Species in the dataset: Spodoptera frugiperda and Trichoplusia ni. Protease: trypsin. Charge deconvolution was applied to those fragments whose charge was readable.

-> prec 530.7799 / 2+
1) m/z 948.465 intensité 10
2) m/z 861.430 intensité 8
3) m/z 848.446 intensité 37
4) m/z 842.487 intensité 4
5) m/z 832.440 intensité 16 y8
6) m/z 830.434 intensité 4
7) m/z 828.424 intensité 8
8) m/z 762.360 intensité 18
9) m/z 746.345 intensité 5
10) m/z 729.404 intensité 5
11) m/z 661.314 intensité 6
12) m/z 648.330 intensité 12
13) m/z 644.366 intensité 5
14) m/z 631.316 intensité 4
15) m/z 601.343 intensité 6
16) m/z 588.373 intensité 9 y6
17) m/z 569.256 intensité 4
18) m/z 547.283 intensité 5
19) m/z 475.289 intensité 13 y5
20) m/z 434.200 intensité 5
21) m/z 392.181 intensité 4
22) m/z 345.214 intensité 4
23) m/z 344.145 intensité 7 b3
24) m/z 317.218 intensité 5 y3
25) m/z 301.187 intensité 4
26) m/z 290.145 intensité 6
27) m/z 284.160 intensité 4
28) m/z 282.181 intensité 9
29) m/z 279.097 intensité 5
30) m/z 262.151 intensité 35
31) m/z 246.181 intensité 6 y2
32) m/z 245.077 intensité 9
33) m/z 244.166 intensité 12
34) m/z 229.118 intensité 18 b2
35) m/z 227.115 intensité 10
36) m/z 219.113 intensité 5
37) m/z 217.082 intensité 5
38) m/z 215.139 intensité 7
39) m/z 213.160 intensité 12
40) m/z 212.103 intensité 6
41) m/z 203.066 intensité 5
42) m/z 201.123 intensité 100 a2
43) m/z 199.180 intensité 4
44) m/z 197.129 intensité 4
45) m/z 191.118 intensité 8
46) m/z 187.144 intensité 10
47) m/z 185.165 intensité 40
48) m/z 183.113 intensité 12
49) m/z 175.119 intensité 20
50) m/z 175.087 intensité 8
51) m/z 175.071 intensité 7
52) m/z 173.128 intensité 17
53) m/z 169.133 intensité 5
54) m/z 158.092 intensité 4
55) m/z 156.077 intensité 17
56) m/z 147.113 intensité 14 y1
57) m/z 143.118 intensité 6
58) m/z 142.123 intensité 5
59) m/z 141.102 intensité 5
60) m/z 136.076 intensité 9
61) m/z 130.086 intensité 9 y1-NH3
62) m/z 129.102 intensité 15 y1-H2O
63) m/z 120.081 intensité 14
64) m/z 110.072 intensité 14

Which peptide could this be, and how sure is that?
DLDEIGTAVK, 99%

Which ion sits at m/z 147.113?
m/z 147.113 is y1: the last residue (K), charge 1+.